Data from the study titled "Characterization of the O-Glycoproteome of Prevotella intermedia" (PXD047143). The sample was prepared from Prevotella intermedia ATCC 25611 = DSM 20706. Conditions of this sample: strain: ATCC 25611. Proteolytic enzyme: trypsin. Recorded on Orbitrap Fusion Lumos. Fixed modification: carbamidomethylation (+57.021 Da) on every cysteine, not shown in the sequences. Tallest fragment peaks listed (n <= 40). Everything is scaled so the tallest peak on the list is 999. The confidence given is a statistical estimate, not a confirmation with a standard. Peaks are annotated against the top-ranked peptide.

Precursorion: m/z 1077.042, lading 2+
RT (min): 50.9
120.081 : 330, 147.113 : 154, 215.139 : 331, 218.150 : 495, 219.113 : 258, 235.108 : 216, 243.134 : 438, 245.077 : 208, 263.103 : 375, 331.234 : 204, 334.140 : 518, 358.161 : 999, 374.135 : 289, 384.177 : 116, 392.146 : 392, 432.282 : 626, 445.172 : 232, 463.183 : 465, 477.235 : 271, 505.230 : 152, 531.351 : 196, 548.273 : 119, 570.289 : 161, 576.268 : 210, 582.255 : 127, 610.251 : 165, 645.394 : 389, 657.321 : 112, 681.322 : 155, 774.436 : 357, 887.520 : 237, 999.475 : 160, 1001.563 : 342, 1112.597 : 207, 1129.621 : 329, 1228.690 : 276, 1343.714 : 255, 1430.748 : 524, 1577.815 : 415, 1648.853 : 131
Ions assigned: y1 +K 147.113; y2 +A 218.150; y3 +I 331.234; y4 +T 432.282; y5 +V 531.351; y6 +N 645.394; y7 +E 774.436; y8 +L 887.520; y9 +N 1001.563; y10 +Q 1129.621; y11 +V 1228.690; y12 +D 1343.714; y13 +S 1430.748; y14 +F 1577.815; y15 +A 1648.853; b2 +IE 243.134; b3 +D 358.161; b4 +F 505.230; b5 +A 576.268; y10-NH3 1112.597; a2 215.139; a4 477.235; a5 548.273; int. FA 219.113; int. FS 235.108; int. ED 245.077; int. DF 263.103; int. DFA 334.140; int. EDF-H2O 374.135; int. EDF 392.146; int. EDFA 463.183; immonium F 120.081
Possible sequences: {"IEDFAFSDVQNLENVTIAK": "very high, 99%"}
Modifications: none; Chemical formula: C96H149N23O33; Bond coverage: 17 of 18; Protein: Cell surface protein (CUC04_01265, A0A2G9IEI3); Residues: 383-401; Measured neutral mass: 2152.069 Da